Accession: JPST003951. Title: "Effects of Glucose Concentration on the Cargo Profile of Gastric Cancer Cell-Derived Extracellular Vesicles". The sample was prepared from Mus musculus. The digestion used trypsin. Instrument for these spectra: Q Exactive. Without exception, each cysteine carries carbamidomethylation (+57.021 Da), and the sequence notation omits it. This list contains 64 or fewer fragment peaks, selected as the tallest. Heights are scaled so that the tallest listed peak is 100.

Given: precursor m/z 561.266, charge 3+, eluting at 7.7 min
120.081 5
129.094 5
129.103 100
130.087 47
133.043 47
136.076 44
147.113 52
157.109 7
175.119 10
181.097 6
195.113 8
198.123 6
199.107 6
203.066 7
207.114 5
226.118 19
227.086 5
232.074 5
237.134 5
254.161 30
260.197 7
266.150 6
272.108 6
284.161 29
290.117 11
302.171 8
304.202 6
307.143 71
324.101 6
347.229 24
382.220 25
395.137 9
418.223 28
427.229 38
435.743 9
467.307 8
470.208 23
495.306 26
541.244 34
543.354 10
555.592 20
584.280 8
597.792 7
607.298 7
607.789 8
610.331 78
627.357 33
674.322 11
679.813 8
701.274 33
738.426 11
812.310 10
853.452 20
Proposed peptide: RPQLDKDQCAYCK (prob. 0.99)
Bond coverage: 11 of 12 | Measured neutral mass: 1680.776 Da | Residues whose order the peaks leave open: R1-P2
Annotated peaks: 147.113 is y1 | 307.143 is y2 | 470.208 is y3 | 541.244 is y4 | 701.274 is y5 | 254.161 is b2 | 382.220 is b3 | 495.306 is b4 | 610.331 is b5 | 738.426 is b6 | 853.452 is b7 | 427.229 is b7 2+ | 129.103 is y1-H2O | 130.087 is y1-NH3 | 290.117 is y2-NH3 | 812.310 is y6-NH3 | 237.134 is b2-NH3 | 418.223 is b7-H2O 2+ | 597.792 is b10-H2O 2+ | 679.813 is b11-NH3 2+ | 467.307 is a4 | 555.592 is prec-NH3 3+ | 198.123 is internal PQ-CO | 226.118 is internal PQ | 232.074 is internal CA | 324.101 is internal YC | 395.137 is internal CAY | 133.043 is imm(C(cam)) | 136.076 is imm(Y)